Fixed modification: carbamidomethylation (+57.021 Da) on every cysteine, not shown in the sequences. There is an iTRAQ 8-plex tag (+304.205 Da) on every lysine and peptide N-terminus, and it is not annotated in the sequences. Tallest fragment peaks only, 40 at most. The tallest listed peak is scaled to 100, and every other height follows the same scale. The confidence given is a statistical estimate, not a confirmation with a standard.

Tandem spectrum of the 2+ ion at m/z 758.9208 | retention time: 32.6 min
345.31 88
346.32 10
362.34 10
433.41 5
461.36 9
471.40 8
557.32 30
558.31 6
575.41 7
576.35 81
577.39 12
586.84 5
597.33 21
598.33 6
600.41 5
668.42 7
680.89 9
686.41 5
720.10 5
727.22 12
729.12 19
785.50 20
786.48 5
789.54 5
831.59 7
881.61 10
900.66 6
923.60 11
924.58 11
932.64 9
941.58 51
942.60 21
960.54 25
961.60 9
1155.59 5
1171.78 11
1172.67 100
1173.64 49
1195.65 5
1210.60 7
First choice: GVDVREPDIGR
Assignment confidence: confident
Modified residues: only the fixed ones; Elemental formula: C57[13C]7H109N20[15N]O21; Monoisotopic mass: 1515.8312 Da; Explained intensity: 73%; Bonds covered: 6 of 10; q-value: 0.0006; Protein match: C-type mannose receptor 2 (Mrc2, Q4TU93); Residues whose order the peaks leave open: V4-R5, P7-D8, I9-R11
Assigned peaks:
- 345.31: y(3)
- 362.34: b(1)
- 433.41: a(2)
- 461.36: b(2)
- 471.40: y(8)^2+
- 557.32: y(5)
- 576.35: b(3)
- 577.39: b(3) 13C
- 586.84: b(8)^2+
- 668.42: y(6)-H2O
- 686.41: y(6)
- 831.59: b(5)
- 923.60: y(8)-H2O
- 924.58: y(8)-NH3
- 932.64: a(6)
- 941.58: y(8)
- 960.54: b(6)
- 961.60: b(6) 13C
- 1172.67: b(8)
- 1173.64: b(8) 13C

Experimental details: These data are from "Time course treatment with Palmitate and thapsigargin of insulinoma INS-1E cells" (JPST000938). The origin of the sample is Rattus rattus. Experimental condition: material: INS-1E insulinoma cells; strain: INS-1E. The digest was prepared with trypsin. Measured on LTQ Orbitrap Velos (CID). The fragment scans are low resolution (about ±0.5 m/z).